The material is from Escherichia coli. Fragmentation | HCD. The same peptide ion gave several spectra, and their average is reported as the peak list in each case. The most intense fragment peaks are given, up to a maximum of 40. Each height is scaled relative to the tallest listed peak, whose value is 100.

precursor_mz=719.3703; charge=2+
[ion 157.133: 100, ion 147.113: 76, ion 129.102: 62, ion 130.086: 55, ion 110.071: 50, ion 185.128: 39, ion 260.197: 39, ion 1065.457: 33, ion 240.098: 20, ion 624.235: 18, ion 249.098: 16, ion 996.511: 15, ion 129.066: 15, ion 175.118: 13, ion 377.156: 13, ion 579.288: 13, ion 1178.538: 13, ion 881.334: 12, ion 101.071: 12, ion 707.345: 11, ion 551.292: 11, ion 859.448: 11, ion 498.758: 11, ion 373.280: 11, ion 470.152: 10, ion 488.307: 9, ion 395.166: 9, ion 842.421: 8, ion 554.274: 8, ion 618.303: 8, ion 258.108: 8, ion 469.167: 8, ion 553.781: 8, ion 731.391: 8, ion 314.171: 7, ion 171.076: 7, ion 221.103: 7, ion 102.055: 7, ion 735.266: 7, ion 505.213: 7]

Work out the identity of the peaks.
147.113: y1 +K; 260.197: y2 +L; 373.280: y3 +I; 488.307: y4 +D; 731.391: y6 +QD; 859.448: y7 +Q; 996.511: y8 +H; 498.758: y8^2; 185.128: b2 +AI; 314.171: b3 +E; 579.288: b5 +QH; 707.345: b6 +Q; 1065.457: b9 +QDD; 1178.538: b10 +I; 129.102: y1-18; 130.086: y1-17; 842.421: y7-17; 553.781: y9-18^2; 554.274: y9-17^2; 618.303: y10-18^2; 157.133: a2; 551.292: a5; 240.098: internal EQ-18; 258.108: internal EQ; 377.156: internal EQH-18; 395.166: internal EQH; 101.071: imm Q; 102.055: imm E; 110.071: imm H

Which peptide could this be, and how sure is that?
AIEQHQQDDILK (99%)

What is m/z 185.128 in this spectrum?
Identity of m/z 185.128: b2 - the first 2 residues (AI), charge 1+.